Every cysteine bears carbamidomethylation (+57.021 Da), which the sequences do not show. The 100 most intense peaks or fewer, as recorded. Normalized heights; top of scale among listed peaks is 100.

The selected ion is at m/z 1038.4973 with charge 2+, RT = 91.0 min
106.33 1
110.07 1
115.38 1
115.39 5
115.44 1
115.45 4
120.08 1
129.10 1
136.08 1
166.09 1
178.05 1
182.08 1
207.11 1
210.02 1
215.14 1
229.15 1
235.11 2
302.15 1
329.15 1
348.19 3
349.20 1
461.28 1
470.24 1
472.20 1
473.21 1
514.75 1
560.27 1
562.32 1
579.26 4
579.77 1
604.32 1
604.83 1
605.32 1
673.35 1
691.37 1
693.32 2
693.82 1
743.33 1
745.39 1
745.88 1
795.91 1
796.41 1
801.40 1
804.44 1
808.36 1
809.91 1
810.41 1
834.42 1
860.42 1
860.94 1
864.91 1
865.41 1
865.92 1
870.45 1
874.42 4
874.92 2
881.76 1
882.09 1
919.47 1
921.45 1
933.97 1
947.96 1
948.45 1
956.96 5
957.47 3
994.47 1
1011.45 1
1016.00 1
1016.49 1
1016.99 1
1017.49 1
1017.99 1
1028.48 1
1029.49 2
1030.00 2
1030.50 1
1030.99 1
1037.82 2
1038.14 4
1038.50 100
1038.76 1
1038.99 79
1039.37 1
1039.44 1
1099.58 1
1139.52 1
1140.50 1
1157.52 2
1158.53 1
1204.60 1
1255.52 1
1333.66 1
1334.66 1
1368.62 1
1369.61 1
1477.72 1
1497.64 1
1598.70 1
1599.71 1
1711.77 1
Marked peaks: 1038.50 is precursor++; 1038.99 is precursor++ M+1; 579.26 is y8++; 874.42 is b14++; 348.19 is b3+; 235.11 is b2+; 1157.52 is y8+; 1029.49 is precursor-H2O++; 1030.00 is precursor-H2O++ M+1; 874.92 is b14++ M+1; 693.32 is y10++; 579.77 is y8++ M+1; 947.96 is b15++; 745.39 is b12++; 120.08 is Imm-F; 743.33 is y5+; 1598.70 is y12-NH3+; 136.08 is Imm-Y; 207.11 is a2+; 948.45 is b15++ M+1; 809.91 is b13++; 693.82 is y10++ M+1; 1255.52 is y9-NH3+; 1028.48 is y7+; 1158.53 is y8+ M+1; 810.41 is b13++ M+1; 329.15 is y2+; 1333.66 is b11+; 461.28 is b4+; 1711.77 is y13-NH3+; 1368.62 is y10-NH3+; 1497.64 is y11-NH3+; 673.35 is b6-H2O+; 745.88 is b12++ M+1; 921.45 is y14++; 1599.71 is y12-NH3+ M+1; 919.47 is b8+; 182.08 is y1+; 865.41 is b14-H2O++; 1140.50 is y8-NH3+; 691.37 is b6+; 1334.66 is b11+ M+1; 808.36 is y12++; 562.32 is b5+; 1369.61 is y10-NH3+ M+1; 1030.50 is precursor-H2O++ M+2; 864.91 is y13++; 804.44 is b7+; 349.20 is b3+ M+1; 1204.60 is b10+; 1011.45 is y7-NH3+; 994.47 is y15-NH3++; 1139.52 is y8-H2O+; 865.92 is b14-H2O++ M+1; 801.40 is b13-NH3++; 215.14 is int IT
Proposed sequence: AYIITELDEREREEFY
Estimated probability: 0.99
PTMs: none
Calculated monoisotopic mass: 2074.9848 Da
Error: -2.3 ppm
Explained intensity: 84%
Bond coverage: 14 of 15
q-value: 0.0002
Protein's organism: Homo sapiens

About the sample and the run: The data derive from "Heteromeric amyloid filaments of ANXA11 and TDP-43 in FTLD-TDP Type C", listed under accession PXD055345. Organism: Homo sapiens. Recorded for this sample: material: prefrontal cortex, sarkosyl-insoluble filament extract; clinical group: FTLD-TDP type C; extract: sarkosyl-insoluble, chymotrypsin digest; fraction: 1. Cleavage enzyme: chymotrypsin. Which instrument and fragmentation? Q Exactive Plus and HCD.